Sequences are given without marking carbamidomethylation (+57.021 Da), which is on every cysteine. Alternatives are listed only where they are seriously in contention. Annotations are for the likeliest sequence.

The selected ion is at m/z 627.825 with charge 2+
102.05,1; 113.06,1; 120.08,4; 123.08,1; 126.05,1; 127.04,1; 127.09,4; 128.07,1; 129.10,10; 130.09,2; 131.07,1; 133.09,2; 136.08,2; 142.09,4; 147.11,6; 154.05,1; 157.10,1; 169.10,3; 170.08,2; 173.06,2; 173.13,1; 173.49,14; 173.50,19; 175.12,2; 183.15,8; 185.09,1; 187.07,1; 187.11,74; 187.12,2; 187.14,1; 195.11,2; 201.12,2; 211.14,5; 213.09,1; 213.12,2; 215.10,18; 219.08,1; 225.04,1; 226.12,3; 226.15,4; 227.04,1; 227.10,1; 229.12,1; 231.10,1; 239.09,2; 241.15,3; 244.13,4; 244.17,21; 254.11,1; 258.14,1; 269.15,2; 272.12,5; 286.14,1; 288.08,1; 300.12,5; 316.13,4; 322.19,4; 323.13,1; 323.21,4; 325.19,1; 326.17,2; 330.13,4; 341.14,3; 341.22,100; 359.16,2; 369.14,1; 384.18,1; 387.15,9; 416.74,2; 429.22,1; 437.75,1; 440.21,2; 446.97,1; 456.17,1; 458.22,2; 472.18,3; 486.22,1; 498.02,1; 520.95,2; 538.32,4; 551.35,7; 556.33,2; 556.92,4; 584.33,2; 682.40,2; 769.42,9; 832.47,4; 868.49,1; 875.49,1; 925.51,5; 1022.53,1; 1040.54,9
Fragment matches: 147.11 [y1], 244.17 [y2], 341.22 [y3], 551.35 [y5], 682.40 [y6], 769.42 [y7], 868.49 [y8], 925.51 [y9], 1040.54 [y10], 215.10 [b2], 330.13 [b3], 387.15 [b4], 486.22 [b5], 129.10 [y1-H2O], 130.09 [y1-NH3], 226.15 [y2-H2O], 323.21 [y3-H2O], 1022.53 [y10-H2O], 369.14 [b4-H2O], 187.11 [a2], 359.16 [a4], 458.22 [a5], 157.10 [internal GV], 173.06 [internal DG], 183.15 [internal PI-CO], 195.11 [internal PP], 211.14 [internal PI], 219.08 [internal SM], 226.12 [internal GVS-H2O], 244.13 [internal GVS], 272.12 [internal VDG], 316.13 [internal SMP], 429.22 [internal SMPI]
ID: DVDGVSMPIPPK (99%)
Molecular formula: C55H91N13O18S; Calculated monoisotopic mass: 1253.6326 Da; Backbone bonds with an ion: 9 of 11; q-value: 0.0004; Observed mass: 1253.635 Da

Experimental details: For digestion, trypsin was used. MS/MS on Orbitrap Fusion, fragmentation by HCD.